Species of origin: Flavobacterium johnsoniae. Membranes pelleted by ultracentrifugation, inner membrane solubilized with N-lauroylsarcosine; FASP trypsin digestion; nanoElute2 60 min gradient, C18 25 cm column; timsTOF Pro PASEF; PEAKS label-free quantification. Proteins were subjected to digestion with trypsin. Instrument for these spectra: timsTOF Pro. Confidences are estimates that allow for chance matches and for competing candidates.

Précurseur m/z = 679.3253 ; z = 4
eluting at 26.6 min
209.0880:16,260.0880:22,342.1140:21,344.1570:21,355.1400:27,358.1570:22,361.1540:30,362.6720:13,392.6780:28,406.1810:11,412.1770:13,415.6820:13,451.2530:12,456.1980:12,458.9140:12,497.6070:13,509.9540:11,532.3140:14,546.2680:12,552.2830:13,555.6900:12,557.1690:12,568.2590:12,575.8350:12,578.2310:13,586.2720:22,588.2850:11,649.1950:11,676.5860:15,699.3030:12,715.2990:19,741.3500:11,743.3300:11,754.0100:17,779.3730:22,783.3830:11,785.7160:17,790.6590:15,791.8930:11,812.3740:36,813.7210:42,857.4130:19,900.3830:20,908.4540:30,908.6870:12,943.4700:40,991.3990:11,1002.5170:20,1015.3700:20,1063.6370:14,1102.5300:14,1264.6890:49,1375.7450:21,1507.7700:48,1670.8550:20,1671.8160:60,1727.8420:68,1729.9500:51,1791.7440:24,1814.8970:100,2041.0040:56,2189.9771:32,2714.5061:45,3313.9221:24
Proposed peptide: MQTPQENASGYDQNSPINHVDKLK [probable]
Monoisotopic mass: 2713.2766 Da; Bonds covered: 11 of 23; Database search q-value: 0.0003; Observed mass: 2713.272 Da
Fragment ions:
mz,ion
1063.64,y9
532.31,y9 2+
575.84,y10 2+
1264.69,y11
1507.77,y13
1670.86,y14
1727.84,y15
1814.90,y16
943.47,y17 2+
361.15,b3
586.27,b5
715.30,b6
900.38,b8
1375.75,y12-NH3
568.26,b5-H2O